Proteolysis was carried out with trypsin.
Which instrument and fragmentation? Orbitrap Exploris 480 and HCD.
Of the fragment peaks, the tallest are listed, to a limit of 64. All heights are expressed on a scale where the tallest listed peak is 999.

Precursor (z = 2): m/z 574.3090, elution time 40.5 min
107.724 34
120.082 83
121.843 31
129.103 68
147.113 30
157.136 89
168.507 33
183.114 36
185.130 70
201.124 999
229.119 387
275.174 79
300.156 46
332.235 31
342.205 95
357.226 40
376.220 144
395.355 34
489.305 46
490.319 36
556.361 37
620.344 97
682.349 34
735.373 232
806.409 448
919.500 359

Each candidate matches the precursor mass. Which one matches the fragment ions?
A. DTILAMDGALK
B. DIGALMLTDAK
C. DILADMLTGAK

(C)

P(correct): 99%
Ion assignments: 129.103 is y1-H2O, 147.113 is y1, 157.136 is int. LA-CO, 185.130 is int. LA, 201.124 is a2, 229.119 is b2, 275.174 is y3, 300.156 is int. LAD, 342.205 is b3, 376.220 is y4, 489.305 is y5, 620.344 is y6, 735.373 is y7, 806.409 is y8, 919.500 is y9